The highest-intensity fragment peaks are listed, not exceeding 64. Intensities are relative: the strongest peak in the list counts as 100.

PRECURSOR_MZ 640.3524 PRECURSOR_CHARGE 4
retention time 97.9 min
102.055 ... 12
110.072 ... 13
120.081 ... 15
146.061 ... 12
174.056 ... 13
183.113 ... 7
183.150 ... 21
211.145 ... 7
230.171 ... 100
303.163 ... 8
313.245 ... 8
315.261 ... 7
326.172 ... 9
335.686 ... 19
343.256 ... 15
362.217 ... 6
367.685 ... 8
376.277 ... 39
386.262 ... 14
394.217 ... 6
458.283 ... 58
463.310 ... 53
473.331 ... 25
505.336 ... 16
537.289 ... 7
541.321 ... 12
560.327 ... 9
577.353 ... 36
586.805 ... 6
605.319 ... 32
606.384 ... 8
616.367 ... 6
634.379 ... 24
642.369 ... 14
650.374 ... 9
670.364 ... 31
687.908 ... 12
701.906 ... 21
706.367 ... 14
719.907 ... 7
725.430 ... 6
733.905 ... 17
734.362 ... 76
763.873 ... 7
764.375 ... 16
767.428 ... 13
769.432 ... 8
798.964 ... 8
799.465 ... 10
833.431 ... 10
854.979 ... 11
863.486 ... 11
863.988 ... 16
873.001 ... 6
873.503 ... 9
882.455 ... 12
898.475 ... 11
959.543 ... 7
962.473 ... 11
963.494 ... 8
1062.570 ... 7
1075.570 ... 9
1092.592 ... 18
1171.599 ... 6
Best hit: [+229.1629]-LDM[+15.9949]EVEFK[+229.1629]PIDW[+3.9949]NSK[+229.1629]
Confidence: 0.90
Theoretical neutral mass: 2557.3707 Da; Mass error: +3.8 ppm; Cleavages seen: 13 of 14; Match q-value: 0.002; From protein: Extracellular solute-binding protein family 3 (Dhaf_4550, B8FWQ3); Organism: Desulfitobacterium hafniense; Neutral mass: 2557.380 Da; Residues the ladder does not order: P9-I10
What each peak is: 376.277: y1 | 463.310: y2 | 577.353: y3 | 767.428: y4 | 882.455: y5 | 1092.592: y7 | 725.430: y8++ | 798.964: y9++ | 863.486: y10++ | 343.256: b1 | 458.283: b2 | 605.319: b3 | 734.362: b4 | 833.431: b5 | 962.473: b6 | 733.905: b8++ | 560.327: y3-NH3 | 1075.570: y7-NH3 | 854.979: y10-NH3++ | 541.321: b3-CH4SO | 670.364: b4-CH4SO | 769.432: b5-CH4SO | 898.475: b6-CH4SO | 315.261: a1 | 706.367: a4 | 183.150: internal PI-CO | 211.145: internal PI | 326.172: internal PID | 505.336: internal FK[+229.1629] | 616.367: internal EFK[+229.1629]-H2O | 634.379: internal EFK[+229.1629] | 102.055: immonium E | 120.081: immonium F | 230.171: cleaved tag | 799.465: y9++ 13C | 863.988: y10++ 13C

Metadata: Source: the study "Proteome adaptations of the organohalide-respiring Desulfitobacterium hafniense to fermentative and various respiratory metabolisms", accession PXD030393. Sample source (organism): Desulfitobacterium hafniense DCB-2. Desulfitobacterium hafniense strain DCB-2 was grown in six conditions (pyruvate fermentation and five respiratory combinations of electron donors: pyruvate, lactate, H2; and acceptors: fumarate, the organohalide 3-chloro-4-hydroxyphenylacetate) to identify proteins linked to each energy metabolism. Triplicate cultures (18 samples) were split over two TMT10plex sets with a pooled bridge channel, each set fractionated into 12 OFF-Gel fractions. Experimental condition: strain: DCB-2; material: cells; extract: OFF-Gel peptide fraction; fraction: 01. Proteolytic enzyme: trypsin. MS instrument: Orbitrap Fusion Lumos | fragmentation: HCD.